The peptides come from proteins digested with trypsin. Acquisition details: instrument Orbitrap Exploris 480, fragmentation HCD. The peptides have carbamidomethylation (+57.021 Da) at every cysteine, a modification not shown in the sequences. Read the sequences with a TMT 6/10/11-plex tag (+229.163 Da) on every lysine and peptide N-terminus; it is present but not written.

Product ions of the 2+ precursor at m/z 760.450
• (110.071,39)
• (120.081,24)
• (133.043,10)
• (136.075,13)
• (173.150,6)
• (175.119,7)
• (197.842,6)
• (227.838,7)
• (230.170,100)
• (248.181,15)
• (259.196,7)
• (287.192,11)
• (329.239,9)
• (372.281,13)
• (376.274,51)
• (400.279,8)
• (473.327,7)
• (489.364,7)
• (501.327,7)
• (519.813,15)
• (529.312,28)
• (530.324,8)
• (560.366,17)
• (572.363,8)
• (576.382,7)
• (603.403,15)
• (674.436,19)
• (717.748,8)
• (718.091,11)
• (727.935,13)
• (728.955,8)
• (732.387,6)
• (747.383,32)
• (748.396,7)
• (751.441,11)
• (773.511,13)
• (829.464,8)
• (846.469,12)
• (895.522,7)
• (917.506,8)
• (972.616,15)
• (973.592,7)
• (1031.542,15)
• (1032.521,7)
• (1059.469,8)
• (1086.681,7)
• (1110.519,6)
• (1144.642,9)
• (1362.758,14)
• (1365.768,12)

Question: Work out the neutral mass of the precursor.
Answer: 1518.885 Da, found by subtracting 1.00728 from the m/z and multiplying the difference by 2.

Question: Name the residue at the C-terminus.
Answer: Lysine [K].

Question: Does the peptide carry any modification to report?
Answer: Yes, it has dioxidation on W4.

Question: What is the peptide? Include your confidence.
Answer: GLEW(diox)VANIK, probable, 90%

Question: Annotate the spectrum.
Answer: 230.170: intact tag, 259.196: a1, 287.192: b1, 372.281: a2, 376.274: y1, 400.279: b2, 489.364: y2, 501.327: a3, 529.312: b3, 603.403: y3, 674.436: y4, 747.383: b4, 751.441: prec-H2O++, 773.511: y5, 846.469: b5, 917.506: b6, 1031.542: b7, 1144.642: b8